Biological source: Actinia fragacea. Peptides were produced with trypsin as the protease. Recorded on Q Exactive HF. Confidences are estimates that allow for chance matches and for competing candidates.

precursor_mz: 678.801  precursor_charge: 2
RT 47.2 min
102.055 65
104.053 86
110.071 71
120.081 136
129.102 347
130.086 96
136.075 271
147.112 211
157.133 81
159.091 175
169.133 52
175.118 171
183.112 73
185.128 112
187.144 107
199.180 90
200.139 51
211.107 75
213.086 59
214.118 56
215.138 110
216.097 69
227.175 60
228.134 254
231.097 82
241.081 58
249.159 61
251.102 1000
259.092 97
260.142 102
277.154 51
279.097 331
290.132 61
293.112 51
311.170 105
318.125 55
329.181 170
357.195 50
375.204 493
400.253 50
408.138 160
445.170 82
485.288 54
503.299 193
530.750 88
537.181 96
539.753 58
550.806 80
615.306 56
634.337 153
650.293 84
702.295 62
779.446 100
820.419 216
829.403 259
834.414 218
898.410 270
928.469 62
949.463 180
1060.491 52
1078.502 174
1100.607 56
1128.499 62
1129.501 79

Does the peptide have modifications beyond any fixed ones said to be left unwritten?
Modifications to report: none.

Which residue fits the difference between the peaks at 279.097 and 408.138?
Peak-to-peak difference 129.041; matches glutamate (E), residue mass 129.043.

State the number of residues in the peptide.
Its length is 10 residues.

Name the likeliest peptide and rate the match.
  DYEEWMKPMK - 99%

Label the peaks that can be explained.
ion	m/z
immonium E	102.055
immonium M	104.053
y1-H2O	129.102
y1-NH3	130.086
immonium Y	136.075
y1	147.112
immonium W	159.091
int. EE-CO	231.097
int. EE-H2O	241.081
a2	251.102
int. EE	259.092
y2-H2O	260.142
b2	279.097
int. WM-CO	290.132
int. YE	293.112
int. WM	318.125
y3-H2O	357.195
y3	375.204
b3	408.138
int. EEW	445.170
y4-H2O	485.288
y4	503.299
y8-H2O++	530.750
b4	537.181
y8++	539.753
y5	634.337
y6	820.419
y7	949.463
y8-H2O	1060.491
y8	1078.502

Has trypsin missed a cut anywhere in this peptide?
None present.

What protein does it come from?
FK506-binding protein 5-like (LOC116290839, A0A6P8HFQ2, Actinia tenebrosa), residues 462 to 471.

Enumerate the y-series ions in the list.
y1, y3, y4, y5, y6, y7 and y8.

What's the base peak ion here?
Peak m/z 251.102 -> a2: the first 2 residues (DY), charge 1+, minus CO.